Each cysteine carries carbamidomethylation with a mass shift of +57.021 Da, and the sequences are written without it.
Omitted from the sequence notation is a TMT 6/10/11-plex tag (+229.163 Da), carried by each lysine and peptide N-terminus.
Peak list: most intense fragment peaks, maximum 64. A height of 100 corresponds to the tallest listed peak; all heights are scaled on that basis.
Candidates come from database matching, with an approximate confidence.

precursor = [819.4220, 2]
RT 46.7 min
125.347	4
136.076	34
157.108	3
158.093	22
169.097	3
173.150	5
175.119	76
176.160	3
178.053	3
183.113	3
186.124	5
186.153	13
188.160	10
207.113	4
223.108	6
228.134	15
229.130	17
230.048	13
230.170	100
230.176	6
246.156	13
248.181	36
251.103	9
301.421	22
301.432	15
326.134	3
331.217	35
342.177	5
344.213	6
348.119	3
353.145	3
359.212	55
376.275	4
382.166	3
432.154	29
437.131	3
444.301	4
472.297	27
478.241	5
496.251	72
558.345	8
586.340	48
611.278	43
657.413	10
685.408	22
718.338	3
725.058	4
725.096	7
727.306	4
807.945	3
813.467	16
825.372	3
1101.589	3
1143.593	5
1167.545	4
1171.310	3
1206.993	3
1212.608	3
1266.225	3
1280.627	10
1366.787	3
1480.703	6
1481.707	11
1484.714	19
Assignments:
m/z 175.119: y1
m/z 246.156: y2
m/z 496.251: y4
m/z 611.278: y5
m/z 825.372: y7
m/z 359.212: b1
m/z 472.297: b2
m/z 586.340: b3
m/z 685.408: b4
m/z 813.467: b5
m/z 157.108: y1-H2O
m/z 158.093: y1-NH3
m/z 229.130: y2-NH3
m/z 478.241: y4-H2O
m/z 331.217: a1
m/z 444.301: a2
m/z 558.345: a3
m/z 657.413: a4
m/z 223.108: internal-SY-CO
m/z 228.134: internal-LN
m/z 251.103: internal-SY
m/z 342.177: internal-NVQ
m/z 136.076: immonium Y
m/z 230.170: whole tag
Leading candidate: ELNVQVDDSYAR
ID confidence: 99%
PTMs: only the fixed ones | Molecular formula: C67[13C]4H113N18[15N]O25 | Precursor error: +2.1 ppm | Explained intensity: 69% | Cleavages seen: 9 of 11 | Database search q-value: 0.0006 | Source protein: 1-phosphatidylinositol 4,5-bisphosphate phosphodiesterase delta-1 (Plcd1, Q8R3B1) | Species: Mus musculus

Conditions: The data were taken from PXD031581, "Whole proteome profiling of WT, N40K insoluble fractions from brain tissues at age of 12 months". This sample is of Mus musculus origin. Sample conditions: run type: fraction series; material: hippocampus; time: 12 months of age; extract: RIPA-insoluble fraction (8 M urea, 2% SDS); tmt mix: wild type and N40K transgenic; fraction: 28. The digestion used trypsin. Acquisition details: instrument Q Exactive HF, fragmentation HCD.